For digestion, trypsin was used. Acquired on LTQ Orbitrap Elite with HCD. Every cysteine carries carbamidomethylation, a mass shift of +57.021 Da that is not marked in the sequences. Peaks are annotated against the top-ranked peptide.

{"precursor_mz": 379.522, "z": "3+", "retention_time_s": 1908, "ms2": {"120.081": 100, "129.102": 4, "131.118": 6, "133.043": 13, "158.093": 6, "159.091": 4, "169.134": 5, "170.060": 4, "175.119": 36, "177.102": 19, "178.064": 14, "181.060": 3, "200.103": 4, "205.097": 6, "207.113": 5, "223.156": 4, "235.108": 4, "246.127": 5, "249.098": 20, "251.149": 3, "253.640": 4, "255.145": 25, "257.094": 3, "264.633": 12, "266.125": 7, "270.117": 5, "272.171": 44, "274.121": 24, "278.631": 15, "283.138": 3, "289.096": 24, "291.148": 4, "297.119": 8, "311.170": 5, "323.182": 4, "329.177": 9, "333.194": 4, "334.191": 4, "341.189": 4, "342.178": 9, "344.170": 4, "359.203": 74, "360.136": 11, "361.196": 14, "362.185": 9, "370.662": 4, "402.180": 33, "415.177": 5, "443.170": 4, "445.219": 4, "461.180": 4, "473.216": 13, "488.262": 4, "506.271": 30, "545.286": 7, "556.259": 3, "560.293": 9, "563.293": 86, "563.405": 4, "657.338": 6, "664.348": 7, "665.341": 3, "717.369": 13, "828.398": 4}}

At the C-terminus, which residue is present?
Arginine (R).

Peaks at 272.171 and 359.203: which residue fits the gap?
The gap is 87.032, which matches serine (S), residue mass 87.032.

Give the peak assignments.
175.119,y(1) +R
272.171,y(2) +P
359.203,y(3) +S
506.271,y(4) +F
253.640,y(4)++
563.293,y(5) +G
274.121,b(2) +IC
402.180,b(3) +Q
473.216,b(4) +A
158.093,y(1)-NH3
255.145,y(2)-NH3
341.189,y(3)-H2O
342.178,y(3)-NH3
488.262,y(4)-H2O
545.286,y(5)-H2O
717.369,y(7)-H2O
556.259,b(5)-H2O
246.127,a(2)
445.219,a(4)
177.102,int. GF-CO
200.103,int. QA
205.097,int. GF
207.113,int. FS-CO
235.108,int. FS
289.096,int. CQ
360.136,int. CQA
461.180,int. CQAT
120.081,immonium F
133.043,immonium C(cam)

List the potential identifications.
ICQATGFSPR, 99%

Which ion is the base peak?
m/z 120.081 is identified as immonium F, representing the immonium ion of phenylalanine.

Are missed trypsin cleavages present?
There are none.